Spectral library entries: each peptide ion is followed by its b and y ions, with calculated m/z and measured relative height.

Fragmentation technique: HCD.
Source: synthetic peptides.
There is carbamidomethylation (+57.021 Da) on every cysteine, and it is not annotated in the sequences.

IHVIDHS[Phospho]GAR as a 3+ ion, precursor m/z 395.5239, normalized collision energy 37
175.119; 100 "y1"
246.156; 7 "y2"
251.150; 82 "b2"
303.178; 63 "y3"
304.121; 34 "y5(2+)"
350.219; 31 "b3"
361.635; 17 "y6(2+)"
418.177; 12 "y7(2+)"
470.176; 11 "y4"
722.262; 8 "y6"

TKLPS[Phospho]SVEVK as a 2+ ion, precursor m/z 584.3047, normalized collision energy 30
147.113; 42 "y1"
230.150; 100 "b2"
246.181; 25 "y2"
343.234; 90 "b3"
375.224; 7 "y3"
413.191; 8 "y7(2+)"
469.733; 6 "y8(2+)"
533.781; 6 "y9(2+)"
561.324; 10 "y5"
825.375; 39 "y7"
922.428; 8 "b8"
938.459; 34 "y8"
1021.497; 5 "b9"

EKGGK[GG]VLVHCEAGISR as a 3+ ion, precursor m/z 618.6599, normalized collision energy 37
175.119; 13 "y1"
258.145; 5 "b2"
262.151; 6 "y2"
315.166; 4 "b3"
375.235; 1 "y3"
432.257; 16 "y4"
465.217; 42 "y8(2+)"
503.294; 38 "y5"
514.751; 7 "y9(2+)"
571.293; 8 "y10(2+)"
614.326; 7 "b5"
620.827; 12 "y11(2+)"
632.336; 39 "y6"
676.343; 4 "b11(2+)"
713.394; 4 "b6"
741.896; 6 "y12(2+)"
770.407; 11 "y13(2+)"
792.367; 100 "y7"
798.917; 22 "y14(2+)"
826.478; 3 "b7"
925.547; 4 "b8"
929.426; 78 "y8"
1028.494; 37 "y9"
1141.578; 31 "y10"
1240.647; 12 "y11"

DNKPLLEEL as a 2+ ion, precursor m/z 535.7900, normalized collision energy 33
132.102; 100 "y1"
230.077; 11 "b2"
261.145; 14 "y2"
358.172; 9 "b3"
390.187; 5 "y3"
405.721; 2 "b7(2+)"
455.225; 5 "b4"
503.271; 2 "y4"
568.309; 27 "b5"
681.393; 30 "b6"
713.408; 9 "y6"
810.436; 33 "b7"
841.503; 12 "y7"
939.478; 18 "b8"

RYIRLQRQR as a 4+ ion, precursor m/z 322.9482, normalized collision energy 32
175.119; 100 "y1"
286.179; 3 "y6(3+)"
294.172; 20 "y4(2+)"
295.182; 76 "b4(2+)"
303.178; 33 "y2"
320.172; 77 "b2"
323.874; 11 "y7(3+)"
329.538; 13 "b7(3+)"
350.714; 51 "y5(2+)"
351.724; 13 "b5(2+)"
372.225; 9 "b8(3+)"
378.228; 62 "y8(3+)"
415.753; 32 "b6(2+)"
433.256; 36 "b3"
493.804; 5 "b7(2+)"
566.839; 6 "y8(2+)"
830.500; 4 "b6"

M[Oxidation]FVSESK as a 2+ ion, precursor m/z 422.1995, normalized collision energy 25
147.113; 11 "y1"
234.145; 54 "y2"
295.111; 30 "b2"
363.187; 8 "y3"
394.180; 24 "b3"
450.219; 86 "y4"
549.288; 100 "y5"
696.356; 27 "y6"

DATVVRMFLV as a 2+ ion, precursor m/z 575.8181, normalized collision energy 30
118.086; 39 "y1"
187.071; 40 "b2"
231.170; 50 "y2"
288.119; 32 "b3"
321.682; 8 "b6(2+)"
387.187; 9 "b4"
642.357; 12 "b6"
665.380; 32 "y5"
764.449; 100 "y6"
773.397; 25 "b7"
863.517; 55 "y7"
920.466; 77 "b8"
964.565; 51 "y8"
1033.550; 48 "b9"

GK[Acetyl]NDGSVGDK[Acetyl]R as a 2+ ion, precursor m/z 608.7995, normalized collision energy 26
175.119; 7 "y1"
228.134; 72 "b2"
342.177; 15 "b3"
345.224; 31 "y2"
457.204; 13 "b4"
460.251; 7 "y3"
495.236; 4 "y9(2+)"
514.226; 2 "b5"
517.273; 67 "y4"
580.289; 6 "y10(2+)"
601.258; 5 "b6"
616.341; 31 "y5"
700.326; 4 "b7"
703.373; 16 "y6"
760.395; 46 "y7"
872.374; 2 "b9"
875.422; 32 "y8"
989.465; 100 "y9"

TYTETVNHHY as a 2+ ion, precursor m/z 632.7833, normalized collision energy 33
182.081; 3 "y1"
265.118; 62 "b2"
319.140; 47 "y2"
366.166; 13 "b3"
385.683; 7 "y6(2+)"
450.204; 6 "y7(2+)"
456.199; 24 "y3"
473.717; 4 "b8(2+)"
495.209; 3 "b4"
500.728; 32 "y8(2+)"
542.246; 4 "b9(2+)"
570.242; 26 "y4"
582.259; 10 "y9(2+)"
596.256; 1 "b5"
669.310; 21 "y5"
770.358; 55 "y6"
899.401; 33 "y7"
946.427; 3 "b8"
1000.448; 100 "y8"
1163.512; 3 "y9"

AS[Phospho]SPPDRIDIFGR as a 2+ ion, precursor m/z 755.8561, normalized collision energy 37
175.119; 39 "y1"
232.140; 9 "y2"
379.209; 11 "y3"
438.756; 60 "y7(2+)"
492.293; 100 "y4"
544.796; 5 "y9(2+)"
593.322; 50 "y10(2+)"
607.320; 14 "y5"
636.838; 15 "y11(2+)"
720.404; 18 "y6"
876.505; 2 "y7"

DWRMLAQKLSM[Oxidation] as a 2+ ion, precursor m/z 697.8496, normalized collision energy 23
166.053; 16 "y1"
253.085; 13 "y2"
366.169; 8 "y3"
458.215; 2 "b3"
494.264; 5 "y4"
515.269; 2 "b8(2+)"
547.296; 2 "y9(2+)"
571.811; 19 "b9(2+)"
615.327; 19 "b10(2+)"
622.323; 3 "y5"
640.336; 100 "y10(2+)"
693.360; 5 "y6"
702.339; 5 "b5"
773.376; 4 "b6"
901.435; 6 "b7"
1029.530; 8 "b8"
1142.614; 6 "b9"
1229.646; 3 "b10"

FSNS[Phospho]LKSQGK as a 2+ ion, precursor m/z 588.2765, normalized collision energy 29
147.113; 36 "y1"
204.134; 49 "y2"
235.108; 44 "b2"
332.193; 14 "y3"
349.151; 14 "b3"
419.225; 89 "y4"
471.226; 43 "y8(2+)"
514.742; 100 "y9(2+)"
547.320; 68 "y5"
660.404; 37 "y6"
757.328; 12 "b6"
827.402; 15 "y7"
941.445; 24 "y8"
972.419; 13 "b8"
1028.477; 22 "y9"

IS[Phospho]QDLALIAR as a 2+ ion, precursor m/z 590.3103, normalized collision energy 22
175.119; 14 "y1"
246.156; 57 "y2"
281.090; 28 "b2"
359.240; 48 "y3"
450.269; 15 "y8(2+)"
472.324; 67 "y4"
524.175; 16 "b4"
533.768; 5 "y9(2+)"
543.361; 100 "y5"
637.259; 6 "b5"
656.445; 41 "y6"
771.472; 55 "y7"
821.380; 8 "b7"
899.531; 36 "y8"
934.465; 6 "b8"
1066.529; 29 "y9"